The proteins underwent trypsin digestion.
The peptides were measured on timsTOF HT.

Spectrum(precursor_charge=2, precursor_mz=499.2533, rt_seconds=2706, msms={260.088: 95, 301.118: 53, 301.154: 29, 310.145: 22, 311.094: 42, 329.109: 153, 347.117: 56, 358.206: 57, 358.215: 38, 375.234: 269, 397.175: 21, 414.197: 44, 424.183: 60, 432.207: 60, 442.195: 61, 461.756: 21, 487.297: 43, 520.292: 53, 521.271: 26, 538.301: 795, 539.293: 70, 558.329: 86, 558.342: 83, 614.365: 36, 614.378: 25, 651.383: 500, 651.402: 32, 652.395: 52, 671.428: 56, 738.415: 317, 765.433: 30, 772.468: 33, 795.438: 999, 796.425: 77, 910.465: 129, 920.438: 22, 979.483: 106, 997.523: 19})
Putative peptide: SDGSLYSIR (prob. 99%)
Formula: C42H68N12O16
Monoisotopic mass: 996.4876 Da
Mass error: +4.4 ppm
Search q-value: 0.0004
Measured neutral mass: 996.492 Da
Stretches of unproven order: S7-R9
Ions assigned: 260.088 (b3+), 329.109 (b4-H2O+), 347.117 (b4+), 358.206 (y3-NH3+), 375.234 (y3+), 442.195 (b5-H2O+), 520.292 (y4-H2O+), 521.271 (y4-NH3+), 538.301 (y4+), 651.383 (y5+), 738.415 (y6+), 795.438 (y7+), 910.465 (y8+)